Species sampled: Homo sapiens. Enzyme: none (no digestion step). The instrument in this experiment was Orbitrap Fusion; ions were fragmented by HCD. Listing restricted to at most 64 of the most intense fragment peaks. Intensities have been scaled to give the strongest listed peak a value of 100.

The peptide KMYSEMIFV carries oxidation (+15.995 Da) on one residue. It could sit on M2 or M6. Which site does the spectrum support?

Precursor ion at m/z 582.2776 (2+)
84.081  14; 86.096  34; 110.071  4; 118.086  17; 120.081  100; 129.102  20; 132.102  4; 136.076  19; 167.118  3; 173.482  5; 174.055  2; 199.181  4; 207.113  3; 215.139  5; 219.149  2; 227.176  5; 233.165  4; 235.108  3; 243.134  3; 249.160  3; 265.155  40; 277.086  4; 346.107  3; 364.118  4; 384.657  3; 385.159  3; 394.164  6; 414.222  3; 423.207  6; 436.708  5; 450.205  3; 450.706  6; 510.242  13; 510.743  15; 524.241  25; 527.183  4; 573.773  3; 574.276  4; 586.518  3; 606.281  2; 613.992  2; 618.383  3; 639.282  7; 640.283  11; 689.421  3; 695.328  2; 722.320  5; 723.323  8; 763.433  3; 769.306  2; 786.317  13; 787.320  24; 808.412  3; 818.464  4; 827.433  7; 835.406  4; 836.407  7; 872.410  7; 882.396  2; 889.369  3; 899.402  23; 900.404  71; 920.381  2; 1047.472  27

Placement on M6 fits b3 at 423.207, b4 at 510.242 and b5 at 639.282; placement on M2 does not. Assigned site M6: KMYSEM(+15.99)IFV.

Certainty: very high
Peak annotations:
immonium F: 120.081
y2: 265.155
immonium L/I: 86.096
b7: 899.402
immonium Y: 136.076
y1: 118.086
immonium K-17: 84.081
b4: 510.242
b6: 786.317
b5: 639.282
b3: 423.207
b6-64: 722.320
int(YSEM(+15.99)): 527.183
int(SEM(+15.99)): 364.118
int(EM(+15.99)): 277.086
b7-64: 835.406
b6-18^2: 384.657
int(SEM(+15.99)-18): 346.107
b7^2: 450.205